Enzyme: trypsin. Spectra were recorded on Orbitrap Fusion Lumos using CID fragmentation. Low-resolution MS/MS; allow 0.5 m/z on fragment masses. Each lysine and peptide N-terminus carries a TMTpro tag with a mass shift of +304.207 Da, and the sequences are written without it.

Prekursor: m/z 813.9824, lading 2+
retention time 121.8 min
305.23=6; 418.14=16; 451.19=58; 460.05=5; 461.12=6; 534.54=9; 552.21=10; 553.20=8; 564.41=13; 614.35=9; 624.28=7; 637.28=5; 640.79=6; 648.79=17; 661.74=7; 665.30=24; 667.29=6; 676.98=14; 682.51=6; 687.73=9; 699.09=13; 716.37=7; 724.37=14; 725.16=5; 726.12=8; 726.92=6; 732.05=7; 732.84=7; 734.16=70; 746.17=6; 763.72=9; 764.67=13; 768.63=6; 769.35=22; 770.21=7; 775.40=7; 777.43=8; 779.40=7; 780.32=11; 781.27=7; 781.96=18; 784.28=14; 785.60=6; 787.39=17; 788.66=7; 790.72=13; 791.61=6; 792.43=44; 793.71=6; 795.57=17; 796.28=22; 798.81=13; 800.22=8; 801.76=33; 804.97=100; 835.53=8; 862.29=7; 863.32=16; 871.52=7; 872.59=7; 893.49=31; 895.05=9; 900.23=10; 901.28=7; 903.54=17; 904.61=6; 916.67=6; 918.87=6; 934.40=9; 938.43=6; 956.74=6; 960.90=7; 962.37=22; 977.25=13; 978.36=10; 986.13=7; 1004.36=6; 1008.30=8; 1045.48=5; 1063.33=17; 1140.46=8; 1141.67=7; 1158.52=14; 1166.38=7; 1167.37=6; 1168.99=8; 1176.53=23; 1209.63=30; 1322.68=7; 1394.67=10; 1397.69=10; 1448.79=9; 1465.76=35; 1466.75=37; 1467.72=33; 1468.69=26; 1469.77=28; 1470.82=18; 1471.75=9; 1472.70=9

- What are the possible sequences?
  LSNDEVTIK
Estimated probability: 99%

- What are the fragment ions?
  precursor-18^2 804.97
b4 734.16
y1 451.19
y5 893.49
y8 1209.63
y3 665.30
b8 1176.53
b6 962.37
b7 1063.33
b1 418.14
b5 863.32
b8-18 1158.52
y2 564.41
a6 934.40
b4-18 716.37
b7-18 1045.48

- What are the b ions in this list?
  b1, b4, b5, b6, b7 and b8.

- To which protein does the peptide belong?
  TFG protein (Tfg, Q9Z1A1), residues 49 to 57.

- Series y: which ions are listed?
  y1, y2, y3, y5 and y8.

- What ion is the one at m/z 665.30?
  Identity of m/z 665.30: y3 - the last 3 residues (TIK), charge 1+.